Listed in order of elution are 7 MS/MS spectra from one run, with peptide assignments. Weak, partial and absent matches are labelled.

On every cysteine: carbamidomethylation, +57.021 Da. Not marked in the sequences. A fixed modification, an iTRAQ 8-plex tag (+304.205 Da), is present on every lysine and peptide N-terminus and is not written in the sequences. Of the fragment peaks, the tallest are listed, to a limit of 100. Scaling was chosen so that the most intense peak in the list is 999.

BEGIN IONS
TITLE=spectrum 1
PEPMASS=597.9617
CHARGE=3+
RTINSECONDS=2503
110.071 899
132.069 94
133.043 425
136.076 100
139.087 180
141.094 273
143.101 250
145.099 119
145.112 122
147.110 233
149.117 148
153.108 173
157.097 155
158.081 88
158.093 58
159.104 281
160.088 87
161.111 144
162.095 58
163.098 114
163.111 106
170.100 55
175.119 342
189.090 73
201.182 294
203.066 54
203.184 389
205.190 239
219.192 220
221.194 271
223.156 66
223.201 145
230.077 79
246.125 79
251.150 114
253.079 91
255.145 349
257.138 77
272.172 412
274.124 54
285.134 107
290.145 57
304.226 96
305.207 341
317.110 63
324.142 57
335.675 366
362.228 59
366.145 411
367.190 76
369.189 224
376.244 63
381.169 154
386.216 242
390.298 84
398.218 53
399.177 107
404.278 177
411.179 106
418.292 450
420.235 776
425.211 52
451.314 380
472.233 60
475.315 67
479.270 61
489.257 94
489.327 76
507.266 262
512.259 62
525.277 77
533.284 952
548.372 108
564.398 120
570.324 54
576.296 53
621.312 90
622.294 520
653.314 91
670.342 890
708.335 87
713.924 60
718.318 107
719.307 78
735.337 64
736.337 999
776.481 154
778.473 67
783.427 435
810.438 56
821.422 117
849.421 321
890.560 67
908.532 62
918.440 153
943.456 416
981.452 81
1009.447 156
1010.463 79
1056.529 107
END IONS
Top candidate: DSN[+0.9840]NLCLHFNPR
Reliability: 75%
Other possibilities: DSNN[+0.9840]LCLHFNPR (prob. 20%)
Localization is not certain.
Explained peaks, taking the likeliest candidate:
110.071 → imm H
133.043 → imm C(cam)
158.093 → y1-NH3
175.119 → y1
203.066 → internal SN[+0.9840]
223.156 → internal LH-CO
230.077 → internal N[+0.9840]N
246.125 → internal LC-CO
251.150 → internal LH
255.145 → y2-NH3
257.138 → internal HF-CO
272.172 → y2
274.124 → internal LC
285.134 → internal HF
317.110 → internal SN[+0.9840]N
335.675 → y5++
369.189 → y3-NH3
386.216 → y3
398.218 → internal LHF
399.177 → internal HFN
411.179 → internal CLH
420.235 → b1
472.233 → y7++
479.270 → a2
489.257 → b2-H2O
507.266 → b2
512.259 → internal LHFN
533.284 → y4
622.294 → b3
653.314 → y5-NH3
670.342 → y5
718.318 → b4-H2O
719.307 → b4-NH3
736.337 → b4
783.427 → y6
849.421 → b5
943.456 → y7
1009.447 → b6
1056.529 → y8

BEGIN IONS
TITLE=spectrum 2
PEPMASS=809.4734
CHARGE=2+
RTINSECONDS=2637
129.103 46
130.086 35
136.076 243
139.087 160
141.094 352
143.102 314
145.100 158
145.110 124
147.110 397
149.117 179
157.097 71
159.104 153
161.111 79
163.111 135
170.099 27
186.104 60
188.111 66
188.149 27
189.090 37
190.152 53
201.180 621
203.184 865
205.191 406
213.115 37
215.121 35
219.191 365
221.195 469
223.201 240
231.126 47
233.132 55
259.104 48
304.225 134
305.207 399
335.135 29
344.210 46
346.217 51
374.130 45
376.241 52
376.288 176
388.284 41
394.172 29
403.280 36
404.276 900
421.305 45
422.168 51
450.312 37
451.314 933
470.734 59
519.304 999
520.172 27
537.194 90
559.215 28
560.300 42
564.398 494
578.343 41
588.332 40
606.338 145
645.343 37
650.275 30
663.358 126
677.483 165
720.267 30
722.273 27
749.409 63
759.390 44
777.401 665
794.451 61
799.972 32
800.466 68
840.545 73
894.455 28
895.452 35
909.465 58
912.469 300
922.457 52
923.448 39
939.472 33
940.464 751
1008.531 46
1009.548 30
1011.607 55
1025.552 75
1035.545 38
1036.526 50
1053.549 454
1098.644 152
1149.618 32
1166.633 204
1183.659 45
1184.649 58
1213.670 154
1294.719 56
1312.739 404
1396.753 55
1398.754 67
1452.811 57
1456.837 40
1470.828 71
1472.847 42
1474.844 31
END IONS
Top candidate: VDSGNYILK with an M+1 precursor
Reliability: 99%
Calculated mass: 1615.9395 Da
Intensity explained: 49%
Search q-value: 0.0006
Explained peaks:
136.076 → imm Y
259.104 → internal SGN
335.135 → internal GNY
374.130 → internal DSGN
376.288 → a1
404.276 → b1
422.168 → internal SGNY
451.314 → y1
519.304 → b2
564.398 → y2
578.343 → a3
588.332 → b3-H2O
606.338 → b3
645.343 → b4-H2O
663.358 → b4
677.483 → y3
749.409 → a5
759.390 → b5-H2O
777.401 → b5
799.972 → precursor-H2O++
800.466 → precursor-NH3++
840.545 → y4
912.469 → a6
922.457 → b6-H2O
940.464 → b6
1011.607 → y6
1025.552 → a7
1035.545 → b7-H2O
1036.526 → b7-NH3
1053.549 → b7
1098.644 → y7
1166.633 → b8
1213.670 → y8

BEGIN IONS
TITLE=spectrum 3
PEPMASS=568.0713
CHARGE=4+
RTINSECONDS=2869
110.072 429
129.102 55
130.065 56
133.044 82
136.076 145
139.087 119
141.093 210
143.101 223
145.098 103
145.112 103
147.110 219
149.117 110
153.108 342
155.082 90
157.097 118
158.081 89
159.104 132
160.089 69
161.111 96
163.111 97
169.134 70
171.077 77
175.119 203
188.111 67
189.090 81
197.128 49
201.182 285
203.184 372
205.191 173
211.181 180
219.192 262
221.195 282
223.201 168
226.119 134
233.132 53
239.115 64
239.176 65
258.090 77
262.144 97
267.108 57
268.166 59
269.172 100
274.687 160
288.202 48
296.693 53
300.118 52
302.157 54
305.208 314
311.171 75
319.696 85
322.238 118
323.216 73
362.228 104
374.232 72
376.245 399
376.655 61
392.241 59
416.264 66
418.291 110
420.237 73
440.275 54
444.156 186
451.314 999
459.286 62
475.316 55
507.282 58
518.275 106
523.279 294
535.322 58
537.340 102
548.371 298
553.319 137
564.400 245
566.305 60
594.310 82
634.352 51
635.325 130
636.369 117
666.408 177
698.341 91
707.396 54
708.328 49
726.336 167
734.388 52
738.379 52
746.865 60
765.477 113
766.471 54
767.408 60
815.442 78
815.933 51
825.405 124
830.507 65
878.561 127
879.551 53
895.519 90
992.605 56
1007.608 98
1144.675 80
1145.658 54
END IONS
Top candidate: AM[+15.9949]IATSETHTELVIK with an M+1 precursor
Reliability: 99%
Calculated mass: 2267.2656 Da
Intensity explained: 23%
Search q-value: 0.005
Explained peaks:
110.072 → imm H
305.208 → intact tag
376.245 → b1
451.314 → y1
523.279 → b2
564.400 → y2
636.369 → b3
707.396 → b4
746.865 → b11++

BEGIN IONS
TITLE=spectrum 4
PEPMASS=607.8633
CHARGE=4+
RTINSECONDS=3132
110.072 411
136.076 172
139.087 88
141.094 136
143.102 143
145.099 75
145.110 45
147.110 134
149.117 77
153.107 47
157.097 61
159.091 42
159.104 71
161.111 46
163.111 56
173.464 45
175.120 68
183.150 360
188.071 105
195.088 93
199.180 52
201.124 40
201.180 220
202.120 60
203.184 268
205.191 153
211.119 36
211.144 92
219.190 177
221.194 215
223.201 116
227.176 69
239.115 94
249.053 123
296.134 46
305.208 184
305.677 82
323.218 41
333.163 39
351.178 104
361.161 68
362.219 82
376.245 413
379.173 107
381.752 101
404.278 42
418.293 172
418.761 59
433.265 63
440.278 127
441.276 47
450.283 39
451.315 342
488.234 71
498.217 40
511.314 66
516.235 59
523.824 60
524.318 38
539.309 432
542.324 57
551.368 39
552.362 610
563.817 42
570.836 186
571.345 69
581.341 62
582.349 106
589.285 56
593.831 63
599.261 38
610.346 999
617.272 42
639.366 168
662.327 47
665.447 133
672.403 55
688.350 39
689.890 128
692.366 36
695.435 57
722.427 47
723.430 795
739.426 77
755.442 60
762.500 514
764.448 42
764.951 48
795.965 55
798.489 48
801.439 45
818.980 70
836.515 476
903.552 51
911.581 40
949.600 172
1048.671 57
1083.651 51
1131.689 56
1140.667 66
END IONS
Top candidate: AYAILLVTHGPSHPITK with an M+2 precursor
Reliability: 99%
Calculated mass: 2425.4307 Da
Intensity explained: 63%
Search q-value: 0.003
Explained peaks:
110.072 → imm H
136.076 → imm Y
183.150 → internal PI-CO
195.088 → internal HG
199.180 → internal IL-CO
201.124 → internal VT
211.119 → internal TH-CO
211.144 → internal PI
227.176 → internal IL
239.115 → internal TH
296.134 → internal THG
376.245 → b1
379.173 → internal HGPS
381.752 → y4++
441.276 → y5-H2O++
450.283 → y5++
451.315 → y1
511.314 → a2
539.309 → b2
542.324 → y7++
552.362 → y2
570.836 → y8++
582.349 → a3
610.346 → b3
639.366 → y9++
665.447 → y3
672.403 → b10++
689.890 → y10++
695.435 → a4
723.430 → b4
739.426 → y11++
755.442 → b12-H2O++
762.500 → y4
764.448 → b12++
764.951 → b12++ iso1
795.965 → y12++
836.515 → b5
949.600 → b6
1048.671 → b7
1083.651 → y7
1131.689 → b8-H2O
1140.667 → y8

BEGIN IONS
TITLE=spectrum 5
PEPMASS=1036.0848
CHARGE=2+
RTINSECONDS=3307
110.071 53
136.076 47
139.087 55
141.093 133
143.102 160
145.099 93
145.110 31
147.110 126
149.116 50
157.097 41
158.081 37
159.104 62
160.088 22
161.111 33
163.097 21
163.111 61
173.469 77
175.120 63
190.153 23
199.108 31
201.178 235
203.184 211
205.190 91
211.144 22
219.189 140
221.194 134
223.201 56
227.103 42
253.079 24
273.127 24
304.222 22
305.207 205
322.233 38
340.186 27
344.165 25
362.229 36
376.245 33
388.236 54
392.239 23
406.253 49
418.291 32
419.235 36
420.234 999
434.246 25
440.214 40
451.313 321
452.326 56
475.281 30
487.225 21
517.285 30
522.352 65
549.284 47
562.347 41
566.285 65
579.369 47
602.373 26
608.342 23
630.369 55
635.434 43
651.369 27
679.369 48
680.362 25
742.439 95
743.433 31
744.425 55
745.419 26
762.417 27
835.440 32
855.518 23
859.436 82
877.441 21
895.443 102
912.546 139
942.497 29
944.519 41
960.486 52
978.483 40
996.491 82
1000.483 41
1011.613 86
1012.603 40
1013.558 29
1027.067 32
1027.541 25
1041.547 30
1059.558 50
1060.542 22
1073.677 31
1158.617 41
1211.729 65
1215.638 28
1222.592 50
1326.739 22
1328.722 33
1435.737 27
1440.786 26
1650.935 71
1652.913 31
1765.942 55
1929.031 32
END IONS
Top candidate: DPLNDTVVGLYQK with an M+1 precursor
Reliability: 99%
Calculated mass: 2069.1618 Da
Intensity explained: 42%
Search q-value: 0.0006
Explained peaks:
136.076 → imm Y
305.207 → intact tag
392.239 → a1
420.234 → b1
451.313 → y1
517.285 → b2
562.347 → y2-NH3
579.369 → y2
602.373 → a3
630.369 → b3
742.439 → y3
744.425 → b4
855.518 → y4
859.436 → b5
912.546 → y5
960.486 → b6
1011.613 → y6
1027.067 → precursor-NH3++
1041.547 → b7-H2O
1059.558 → b7
1158.617 → b8
1211.729 → y8
1215.638 → b9
1326.739 → y9
1328.722 → b10
1440.786 → y10
1650.935 → y12

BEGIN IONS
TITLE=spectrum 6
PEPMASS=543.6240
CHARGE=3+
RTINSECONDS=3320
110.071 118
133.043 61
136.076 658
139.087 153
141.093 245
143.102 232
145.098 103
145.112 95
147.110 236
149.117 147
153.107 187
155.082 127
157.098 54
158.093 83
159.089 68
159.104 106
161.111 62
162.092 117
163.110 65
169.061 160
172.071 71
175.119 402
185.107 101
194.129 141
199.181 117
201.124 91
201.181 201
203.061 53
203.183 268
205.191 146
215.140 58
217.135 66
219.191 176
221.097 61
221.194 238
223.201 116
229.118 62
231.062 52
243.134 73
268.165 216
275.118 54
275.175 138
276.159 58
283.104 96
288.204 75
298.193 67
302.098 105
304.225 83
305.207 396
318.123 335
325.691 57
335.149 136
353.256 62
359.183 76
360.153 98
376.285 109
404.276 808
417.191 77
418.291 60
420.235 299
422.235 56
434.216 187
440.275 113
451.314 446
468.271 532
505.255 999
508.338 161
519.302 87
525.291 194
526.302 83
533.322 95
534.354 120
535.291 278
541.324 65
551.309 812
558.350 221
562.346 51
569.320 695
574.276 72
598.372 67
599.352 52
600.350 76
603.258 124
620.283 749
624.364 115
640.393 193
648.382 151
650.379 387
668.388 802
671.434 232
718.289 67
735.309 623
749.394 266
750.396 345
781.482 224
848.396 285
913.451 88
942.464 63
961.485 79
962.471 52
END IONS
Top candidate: YTVILDN[+0.9840]AVCR
Reliability: 99%
Calculated mass: 1627.8546 Da
Intensity explained: 47%
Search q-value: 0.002
Explained peaks:
133.043 → imm C(cam)
136.076 → imm Y
158.093 → y1-NH3
175.119 → y1
201.124 → internal TV
229.118 → internal LD
231.062 → internal DN[+0.9840]
302.098 → internal DN[+0.9840]A
318.123 → y2-NH3
335.149 → y2
417.191 → y3-NH3
434.216 → y3
440.275 → a1
468.271 → b1
505.255 → y4
541.324 → a2
551.309 → b2-H2O
569.320 → b2
603.258 → y5-NH3
620.283 → y5
640.393 → a3
650.379 → b3-H2O
668.388 → b3
718.289 → y6-NH3
735.309 → y6
781.482 → b4
848.396 → y7
961.485 → y8

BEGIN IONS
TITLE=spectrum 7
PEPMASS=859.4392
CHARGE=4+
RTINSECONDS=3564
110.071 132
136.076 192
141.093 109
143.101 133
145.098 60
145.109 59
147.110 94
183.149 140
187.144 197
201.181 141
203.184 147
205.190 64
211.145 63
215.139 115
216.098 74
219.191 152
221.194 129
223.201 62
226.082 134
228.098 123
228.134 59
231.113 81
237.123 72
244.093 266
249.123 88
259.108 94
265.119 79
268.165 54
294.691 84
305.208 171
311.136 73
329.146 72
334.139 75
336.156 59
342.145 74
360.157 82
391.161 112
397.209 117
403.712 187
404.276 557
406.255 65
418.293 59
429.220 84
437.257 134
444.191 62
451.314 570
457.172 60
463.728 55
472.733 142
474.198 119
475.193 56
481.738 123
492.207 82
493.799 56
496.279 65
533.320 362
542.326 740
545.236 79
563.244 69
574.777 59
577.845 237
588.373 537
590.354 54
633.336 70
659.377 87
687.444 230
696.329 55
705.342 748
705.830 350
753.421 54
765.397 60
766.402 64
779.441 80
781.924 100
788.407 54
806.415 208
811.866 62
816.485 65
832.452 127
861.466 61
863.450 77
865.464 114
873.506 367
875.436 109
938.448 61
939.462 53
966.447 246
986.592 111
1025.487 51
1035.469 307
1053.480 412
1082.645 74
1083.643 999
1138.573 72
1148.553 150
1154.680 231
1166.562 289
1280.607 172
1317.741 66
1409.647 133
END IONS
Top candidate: VEGDTCSLNEFTITGSTYAPIGEVHK with an M+1 precursor
Reliability: 99%
Calculated mass: 3432.7333 Da
Intensity explained: 66%
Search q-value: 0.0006
Explained peaks:
110.071 → imm H
136.076 → imm Y
183.149 → internal PI-CO
187.144 → internal TI-CO
211.145 → internal PI
215.139 → internal TI
216.098 → internal NE-CO
226.082 → internal NE-H2O
228.134 → internal LN
231.113 → internal FT-H2O
237.123 → internal TY-CO
244.093 → internal NE
249.123 → internal FT
265.119 → internal TY
268.165 → internal PIG
294.691 → y2++
336.156 → internal TYA
391.161 → internal NEF
397.209 → internal PIGE
404.276 → b1
437.257 → y5++
451.314 → y1
475.193 → internal CSLN
492.207 → internal NEFT
493.799 → y6++
533.320 → b2
542.326 → y7++
577.845 → y8++
588.373 → y2
633.336 → internal PIGEVH
659.377 → y9++
687.444 → y3
753.421 → y11++
781.924 → y12++
788.407 → b5-H2O
806.415 → b5
816.485 → y4
832.452 → y13++
873.506 → y5
938.448 → a6
966.447 → b6
986.592 → y6
1025.487 → a7
1035.469 → b7-H2O
1053.480 → b7
1083.643 → y7
1138.573 → a8
1148.553 → b8-H2O
1154.680 → y8
1166.562 → b8
1280.607 → b9
1317.741 → y9
1409.647 → b10

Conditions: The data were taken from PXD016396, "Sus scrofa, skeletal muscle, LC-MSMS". The sample was obtained from Sus scrofa domesticus. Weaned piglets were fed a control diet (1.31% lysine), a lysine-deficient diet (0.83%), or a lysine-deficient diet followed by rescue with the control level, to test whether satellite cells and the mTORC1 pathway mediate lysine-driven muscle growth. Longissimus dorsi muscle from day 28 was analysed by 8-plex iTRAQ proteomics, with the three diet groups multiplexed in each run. Sample conditions: run type: fraction series; strain: Duroc x Landrace x Large White crossbred; material: longissimus dorsi skeletal muscle; multiplexed diets: control (1.31% lysine), lysine deficiency (0.83% lysine), lysine rescue, pooled reference; fraction: 14. Peptides were generated by digestion with trypsin. These are HCD spectra acquired on Orbitrap Fusion.